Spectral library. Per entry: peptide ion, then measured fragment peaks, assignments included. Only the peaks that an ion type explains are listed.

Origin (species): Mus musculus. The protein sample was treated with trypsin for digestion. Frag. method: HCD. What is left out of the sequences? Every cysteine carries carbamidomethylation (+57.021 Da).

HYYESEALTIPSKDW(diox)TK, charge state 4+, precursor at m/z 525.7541
102.055	54.5 immonium E
110.071	23.8 immonium H
129.102	14.8 y1-H2O+
130.087	3.6 y1-NH3+
136.076	10.4 immonium Y
147.113	11.5 y1+
157.097	4.8 int(PS-CO)
157.134	15.0 int(AL-CO)
159.092	4.0 immonium W
185.093	4.9 int(PS)
185.129	9.9 int(AL)
187.144	42.6 int(LT-CO)
189.087	3.6 int(ES-CO)
197.129	17.7 int(LT-H2O)
199.072	8.8 int(ES-H2O)
215.139	14.1 int(LT)
216.135	3.0 int(SK)
217.082	8.7 int(ES)
248.161	2.4 y2+
268.166	11.4 int(ALT-H2O)
273.135	16.3 a2+
286.177	13.3 int(ALT)
288.119	4.2 b4-H2O++
301.130	39.3 b2+
313.188	3.0 int(PSK)
331.632	3.3 b5-H2O++
396.155	3.3 b6-H2O++
428.215	2.5 int(PSKD)
438.218	3.7 y7-H2O++
446.183	22.4 b3-H2O+
447.223	62.0 y7++
449.204	3.9 y3-NH3+
464.194	21.6 b3+
466.231	6.2 y3+
503.766	5.5 y8++
545.283	2.4 y9-H2O++
554.289	6.0 y9++
565.242	2.7 a4+
581.257	11.0 y4+
593.237	23.4 b4+
610.830	4.8 y10++
611.333	4.9 y10++ M+1
618.286	2.7 b15+++
646.285	3.0 int(PSKDW(diox))
646.349	8.3 y11++
662.257	18.9 b5-H2O+
680.269	14.5 b5+
709.354	10.4 y5+
747.333	5.9 int(PSKDW(diox)T)
778.375	3.0 y6-H2O+
791.299	10.2 b6-H2O+
796.387	17.5 y6+
809.312	16.4 b6+
852.354	3.1 a7+
862.335	3.0 b7-H2O+
875.429	8.1 y7-H2O+
880.348	10.5 b7+
893.438	100.0 y7+
1006.523	6.9 y8+
1107.573	4.5 y9+
Estimated probability: 90%